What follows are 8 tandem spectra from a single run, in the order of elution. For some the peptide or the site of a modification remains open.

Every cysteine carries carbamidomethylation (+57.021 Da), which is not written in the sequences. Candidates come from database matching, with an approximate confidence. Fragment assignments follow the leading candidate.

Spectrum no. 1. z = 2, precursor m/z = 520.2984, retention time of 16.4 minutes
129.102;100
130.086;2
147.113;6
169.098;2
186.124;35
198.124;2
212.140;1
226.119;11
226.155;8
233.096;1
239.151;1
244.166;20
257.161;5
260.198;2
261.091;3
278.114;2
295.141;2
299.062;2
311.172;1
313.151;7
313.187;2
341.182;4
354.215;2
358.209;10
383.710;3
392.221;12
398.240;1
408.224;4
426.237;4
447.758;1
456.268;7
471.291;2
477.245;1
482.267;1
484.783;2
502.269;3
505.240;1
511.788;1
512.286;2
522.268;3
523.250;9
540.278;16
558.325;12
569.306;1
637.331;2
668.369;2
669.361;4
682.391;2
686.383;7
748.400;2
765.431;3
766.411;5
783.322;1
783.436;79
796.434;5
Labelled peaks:
147.11  y1
260.20  y2
783.44  y6
392.22  y6^2+
257.16  b2
129.10  y1-18
130.09  y1-17
765.43  y6-18
766.41  y6-17
383.71  y6-17^2+
239.15  b2-18
358.21  a3
511.79  precursor-17^2+
Potential peptides: {"KQEEKHLK": 0.80}

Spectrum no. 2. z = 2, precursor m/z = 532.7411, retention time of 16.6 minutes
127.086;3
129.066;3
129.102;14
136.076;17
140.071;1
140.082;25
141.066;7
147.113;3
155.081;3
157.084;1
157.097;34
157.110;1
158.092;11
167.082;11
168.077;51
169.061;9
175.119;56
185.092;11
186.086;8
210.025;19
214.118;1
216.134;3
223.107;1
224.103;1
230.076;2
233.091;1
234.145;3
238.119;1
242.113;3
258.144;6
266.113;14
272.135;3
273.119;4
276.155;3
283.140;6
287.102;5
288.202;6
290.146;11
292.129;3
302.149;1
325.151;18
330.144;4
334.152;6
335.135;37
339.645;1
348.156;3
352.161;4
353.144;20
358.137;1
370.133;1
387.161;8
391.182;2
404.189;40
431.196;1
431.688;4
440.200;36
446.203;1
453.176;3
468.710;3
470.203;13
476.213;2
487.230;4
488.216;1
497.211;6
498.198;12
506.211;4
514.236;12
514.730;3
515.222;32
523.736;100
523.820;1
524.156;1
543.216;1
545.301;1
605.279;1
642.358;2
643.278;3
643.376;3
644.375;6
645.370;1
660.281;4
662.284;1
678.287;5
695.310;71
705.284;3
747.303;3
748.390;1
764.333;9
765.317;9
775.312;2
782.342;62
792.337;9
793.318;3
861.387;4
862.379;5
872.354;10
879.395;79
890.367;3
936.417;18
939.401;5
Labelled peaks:
175.12  y1
290.15  y2
404.19  y3
695.31  y5
348.16  y5^2+
782.34  y6
879.40  y7
440.20  y7^2+
936.42  y8
468.71  y8^2+
186.09  b2
283.14  b3
890.37  b8
157.11  y1-18
272.14  y2-18
273.12  y2-17
387.16  y3-17
514.24  y4-18
678.29  y5-17
339.65  y5-17^2+
764.33  y6-18
765.32  y6-17
861.39  y7-18
431.20  y7-18^2+
431.69  y7-17^2+
168.08  b2-18
169.06  b2-17
266.11  b3-17
352.16  b4-18
353.14  b4-17
515.22  b5-18
643.28  b6-18
872.35  b8-18
158.09  a2
523.74  precursor-18^2+
127.09  int GP-28
155.08  int GP
157.10  int PS-28
167.08  int PS-18
185.09  int PS
224.10  int GPS-18
230.08  int ND
242.11  int GPS
292.13  int YQ
358.14  int QND
476.21  int PSYQ
705.28  int PSYQND
136.08  immonium Y
Potential peptides: {"QGPSYQNDR": 0.99}
Mass error: -0.6 ppm
Cleavages seen: 7 of 8

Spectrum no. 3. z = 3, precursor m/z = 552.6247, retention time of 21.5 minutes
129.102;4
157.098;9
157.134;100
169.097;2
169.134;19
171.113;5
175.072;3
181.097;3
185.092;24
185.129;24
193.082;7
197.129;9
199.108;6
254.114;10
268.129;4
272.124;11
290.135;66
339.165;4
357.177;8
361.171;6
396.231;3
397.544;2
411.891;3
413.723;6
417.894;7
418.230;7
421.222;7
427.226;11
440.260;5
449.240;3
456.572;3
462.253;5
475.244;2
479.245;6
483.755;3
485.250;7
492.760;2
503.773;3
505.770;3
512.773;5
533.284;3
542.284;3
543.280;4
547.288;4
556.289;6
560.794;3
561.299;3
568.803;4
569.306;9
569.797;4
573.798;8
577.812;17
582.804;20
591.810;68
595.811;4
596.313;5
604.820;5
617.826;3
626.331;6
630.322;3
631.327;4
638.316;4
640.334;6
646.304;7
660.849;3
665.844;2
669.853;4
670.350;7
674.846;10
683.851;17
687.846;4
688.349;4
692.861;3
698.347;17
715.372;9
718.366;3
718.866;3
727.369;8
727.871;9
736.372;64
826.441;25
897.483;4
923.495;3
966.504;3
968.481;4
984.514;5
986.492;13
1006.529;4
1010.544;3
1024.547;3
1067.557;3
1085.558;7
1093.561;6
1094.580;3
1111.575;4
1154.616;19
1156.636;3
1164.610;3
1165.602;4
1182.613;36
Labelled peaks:
193.08  y2
290.14  y3
361.17  y4
646.30  y7
638.32  y12^2+
687.85  y13^2+
736.37  y14^2+
185.13  b2
175.07  y2-18
272.12  y3-18
727.37  y14-18^2+
157.13  a2
357.18  int PTSA
440.26  int PVSR
569.31  int PVSRE
698.35  int PVSREE
688.35  y13^2+ 13C
727.87  y14-18^2+ 13C
Potential peptides: {"AIPVSREEKPTSAPSS": 0.90}
Mass error: -0.2 ppm
Cleavages seen: 7 of 15

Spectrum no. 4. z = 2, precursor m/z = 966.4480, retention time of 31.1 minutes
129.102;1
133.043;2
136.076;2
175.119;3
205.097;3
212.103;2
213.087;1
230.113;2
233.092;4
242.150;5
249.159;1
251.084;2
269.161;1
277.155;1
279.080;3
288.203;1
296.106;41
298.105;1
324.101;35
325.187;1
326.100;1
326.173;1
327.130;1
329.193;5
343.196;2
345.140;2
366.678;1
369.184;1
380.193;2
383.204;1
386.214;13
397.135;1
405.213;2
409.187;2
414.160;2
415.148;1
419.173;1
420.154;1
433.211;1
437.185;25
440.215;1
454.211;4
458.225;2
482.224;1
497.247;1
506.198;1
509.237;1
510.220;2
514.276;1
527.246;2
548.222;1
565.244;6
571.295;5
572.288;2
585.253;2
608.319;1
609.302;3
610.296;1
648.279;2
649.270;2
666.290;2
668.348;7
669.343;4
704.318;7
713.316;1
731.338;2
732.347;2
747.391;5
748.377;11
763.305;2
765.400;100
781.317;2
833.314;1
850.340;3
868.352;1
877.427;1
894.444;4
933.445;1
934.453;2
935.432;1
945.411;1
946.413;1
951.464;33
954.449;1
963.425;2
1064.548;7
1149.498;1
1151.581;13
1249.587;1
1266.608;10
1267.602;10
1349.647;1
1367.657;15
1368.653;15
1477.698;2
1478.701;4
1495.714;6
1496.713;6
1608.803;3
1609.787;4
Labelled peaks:
175.12  y1
329.19  y3
386.21  y4
514.28  y5
571.30  y6
668.35  y7
765.40  y8
894.44  y9
951.46  y10
1064.55  y11
1151.58  y12
1266.61  y13
1367.66  y14
1495.71  y15
1608.80  y16
324.10  b2
437.19  b3
565.24  b4
666.29  b5
781.32  b6
868.35  b7
369.18  y4-17
497.25  y5-17
748.38  y8-17
1249.59  y13-17
1349.65  y14-18
1477.70  y15-18
419.17  b3-18
548.22  b4-17
648.28  b5-18
649.27  b5-17
763.31  b6-18
850.34  b7-18
963.43  b8-18
1149.50  b10-18
133.04  a1
296.11  a2
409.19  a3
212.10  int GPG
230.11  int QT
242.15  int LQ
249.16  int YL-28
277.16  int YL
325.19  int LQT-18
327.13  int QTD-18
343.20  int LQT
345.14  int QTD
380.19  int PPGQ
405.21  int YLQ
458.23  int LQTD
136.08  immonium Y
1267.60  y13 13C
1368.65  y14 13C
1496.71  y15 13C
Potential peptides: {"CYLQTDSIGEPPGQGPGR": 0.99}
Mass error: -1.5 ppm
Cleavages seen: 15 of 17

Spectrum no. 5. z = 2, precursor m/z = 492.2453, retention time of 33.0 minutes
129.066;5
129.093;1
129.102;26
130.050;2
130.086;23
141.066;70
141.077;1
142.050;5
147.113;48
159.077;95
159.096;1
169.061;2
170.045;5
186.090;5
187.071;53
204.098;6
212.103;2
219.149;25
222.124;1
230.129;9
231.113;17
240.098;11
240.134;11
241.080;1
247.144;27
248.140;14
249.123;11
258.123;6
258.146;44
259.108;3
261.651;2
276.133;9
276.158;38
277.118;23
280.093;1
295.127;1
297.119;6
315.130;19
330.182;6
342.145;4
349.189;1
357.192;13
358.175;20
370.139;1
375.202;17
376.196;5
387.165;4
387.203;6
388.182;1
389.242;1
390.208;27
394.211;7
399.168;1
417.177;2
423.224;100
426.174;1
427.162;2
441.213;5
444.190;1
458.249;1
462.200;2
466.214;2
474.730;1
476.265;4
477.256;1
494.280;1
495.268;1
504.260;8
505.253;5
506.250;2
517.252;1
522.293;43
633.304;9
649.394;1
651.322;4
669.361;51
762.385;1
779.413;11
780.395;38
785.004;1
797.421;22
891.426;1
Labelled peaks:
147.11  y1
276.16  y2
423.22  y3
522.29  y4
261.65  y4^2+
669.36  y5
797.42  y6
187.07  b2
315.13  b3
462.20  b4
129.10  y1-18
130.09  y1-17
258.15  y2-18
779.41  y6-18
780.40  y6-17
390.21  y6-18^2+
169.06  b2-18
297.12  b3-18
444.19  b4-18
159.08  a2
219.15  int FV-28
247.14  int FV
248.14  int QF-28
249.12  int FE-28
259.11  int FE-18
276.13  int QF
277.12  int FE
375.20  int QFV
394.21  int FVF
Potential peptides: {"GEQFVFEK": 0.99}
Mass error: +0.1 ppm
Cleavages seen: 6 of 7

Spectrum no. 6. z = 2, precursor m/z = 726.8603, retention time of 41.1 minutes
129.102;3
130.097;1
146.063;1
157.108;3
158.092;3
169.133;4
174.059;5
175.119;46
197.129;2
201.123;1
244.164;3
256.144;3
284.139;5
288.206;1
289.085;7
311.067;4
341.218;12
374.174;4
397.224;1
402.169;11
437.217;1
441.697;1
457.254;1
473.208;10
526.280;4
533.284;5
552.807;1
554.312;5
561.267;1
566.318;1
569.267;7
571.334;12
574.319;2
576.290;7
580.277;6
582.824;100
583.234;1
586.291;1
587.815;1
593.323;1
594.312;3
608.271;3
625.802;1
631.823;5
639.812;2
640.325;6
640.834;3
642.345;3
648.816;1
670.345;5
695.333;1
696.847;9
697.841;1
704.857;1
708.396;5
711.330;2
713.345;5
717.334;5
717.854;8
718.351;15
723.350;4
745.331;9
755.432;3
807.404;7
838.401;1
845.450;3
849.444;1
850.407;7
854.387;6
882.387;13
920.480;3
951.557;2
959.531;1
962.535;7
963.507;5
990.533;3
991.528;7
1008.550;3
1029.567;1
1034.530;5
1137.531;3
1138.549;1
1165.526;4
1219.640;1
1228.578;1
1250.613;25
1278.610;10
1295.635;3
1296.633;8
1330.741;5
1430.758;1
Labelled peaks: none
Potential peptides: unassigned
Several fragments fit a peptide of similar m/z: DKQWHLEGSFPVLATEPPK (3+, m/z 727.04): y2 244.16, y3 341.22, y6 642.35, y7 755.43, y9 951.56, b10 1228.58

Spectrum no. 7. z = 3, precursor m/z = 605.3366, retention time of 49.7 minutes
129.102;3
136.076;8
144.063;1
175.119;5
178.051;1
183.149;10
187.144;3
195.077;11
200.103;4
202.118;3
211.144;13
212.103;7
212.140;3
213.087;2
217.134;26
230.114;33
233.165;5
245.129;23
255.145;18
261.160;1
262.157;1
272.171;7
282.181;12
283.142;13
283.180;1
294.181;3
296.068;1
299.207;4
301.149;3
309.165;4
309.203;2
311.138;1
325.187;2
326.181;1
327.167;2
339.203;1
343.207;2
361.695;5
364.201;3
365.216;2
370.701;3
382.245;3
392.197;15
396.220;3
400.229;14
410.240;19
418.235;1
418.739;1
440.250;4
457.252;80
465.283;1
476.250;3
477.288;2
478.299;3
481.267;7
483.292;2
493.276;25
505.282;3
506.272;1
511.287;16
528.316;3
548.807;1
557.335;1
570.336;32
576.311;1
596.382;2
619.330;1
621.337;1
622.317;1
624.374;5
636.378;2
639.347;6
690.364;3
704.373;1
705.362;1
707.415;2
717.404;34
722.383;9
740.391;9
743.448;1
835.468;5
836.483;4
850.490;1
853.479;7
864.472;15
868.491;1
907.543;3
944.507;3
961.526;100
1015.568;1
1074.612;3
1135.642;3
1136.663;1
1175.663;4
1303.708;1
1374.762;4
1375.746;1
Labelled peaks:
175.12  y1
272.17  y2
343.21  y3
400.23  y4
457.25  y5
570.34  y6
717.40  y7
864.47  y8
961.53  y9
481.27  y9^2+
1074.61  y10
1175.66  y11
1303.71  y12
1374.76  y13
230.11  b2
327.17  b3
440.25  b4
511.29  b5
639.35  b6
740.39  b7
853.48  b8
255.15  y2-17
326.18  y3-17
944.51  y9-17
212.10  b2-18
213.09  b2-17
493.28  b5-18
621.34  b6-18
622.32  b6-17
722.38  b7-18
835.47  b8-18
202.12  a2
483.29  a5
183.15  int PL-28
200.10  int AQ
211.14  int PL
217.13  int PF-28
233.17  int FL-28
245.13  int PF
261.16  int FL
282.18  int PLA
283.14  int GGAP
301.15  int AQT
339.20  int QPL
392.20  int PFF
410.24  int QPLA
505.28  int LPFF
624.37  int PLAQTL
Potential peptides: {"TQPLAQTLPFFLGGAPR": 0.99}
Mass error: -0.4 ppm
Cleavages seen: 15 of 16

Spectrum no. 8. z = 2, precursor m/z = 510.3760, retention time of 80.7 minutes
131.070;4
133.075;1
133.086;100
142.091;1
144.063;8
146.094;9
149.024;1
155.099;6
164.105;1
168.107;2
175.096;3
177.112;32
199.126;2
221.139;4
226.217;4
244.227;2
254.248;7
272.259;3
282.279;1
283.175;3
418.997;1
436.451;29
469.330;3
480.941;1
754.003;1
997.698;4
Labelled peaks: none
Potential peptides: not identified

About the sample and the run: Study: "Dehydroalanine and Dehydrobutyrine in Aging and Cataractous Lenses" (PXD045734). Sample origin: Homo sapiens. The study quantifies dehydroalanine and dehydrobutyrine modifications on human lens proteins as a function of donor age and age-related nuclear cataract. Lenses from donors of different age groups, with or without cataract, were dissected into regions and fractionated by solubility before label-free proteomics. Experimental condition: material: lens fiber cells; extract: urea-insoluble fraction. Peptides were generated by digestion with trypsin. Instrument: Q Exactive, HCD.